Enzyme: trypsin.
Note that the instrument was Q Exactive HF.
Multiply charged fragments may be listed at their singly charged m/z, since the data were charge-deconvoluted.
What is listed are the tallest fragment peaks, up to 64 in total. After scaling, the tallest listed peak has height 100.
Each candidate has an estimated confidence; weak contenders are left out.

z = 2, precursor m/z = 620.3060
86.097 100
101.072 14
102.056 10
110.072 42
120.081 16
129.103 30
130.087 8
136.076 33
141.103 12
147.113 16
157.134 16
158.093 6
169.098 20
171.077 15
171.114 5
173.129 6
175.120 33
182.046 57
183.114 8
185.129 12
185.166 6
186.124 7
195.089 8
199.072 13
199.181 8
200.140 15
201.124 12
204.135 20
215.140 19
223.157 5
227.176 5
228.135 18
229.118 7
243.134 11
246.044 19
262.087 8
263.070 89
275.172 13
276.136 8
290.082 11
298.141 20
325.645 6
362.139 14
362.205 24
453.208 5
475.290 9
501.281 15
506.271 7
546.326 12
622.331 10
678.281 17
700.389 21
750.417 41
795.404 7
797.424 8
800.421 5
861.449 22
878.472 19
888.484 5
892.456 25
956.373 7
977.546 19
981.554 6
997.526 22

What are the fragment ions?
L/I immonium (86.097), b2 (263.070), y8 (750.417), y1-H2O (129.103), y4 (362.205), y9-NH3 (861.449), b3-CH4SO (298.141), y2 (204.135), y10 (977.546), y9 (878.472), F immonium (120.081), y1 (147.113), Q immonium (101.072), b3 (362.139), y3 (275.172), b2-CH4SO (199.072), y6 (546.326), y5 (475.290), y1-NH3 (130.087), internal-GFA (276.136), y2-H2O (186.124)

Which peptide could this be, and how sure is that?
DM[Oxidation]VQGFALSAGK
ID confidence: 99%
Other possibilities: none close

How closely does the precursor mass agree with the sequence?
Compared with the calculated m/z (620.3055), the error amounts to +0.7 ppm.

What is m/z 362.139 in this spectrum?
Assignment for m/z 362.139: b3, i.e. the first 3 residues (DMV), charge 1+.

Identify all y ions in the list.
y1, y2, y3, y4, y5, y6, y8, y9 and y10.

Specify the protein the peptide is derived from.
Pyruvate dehydrogenase (Ubiquinone) (poxB, A0ABY3YVT6), residues 545 to 556.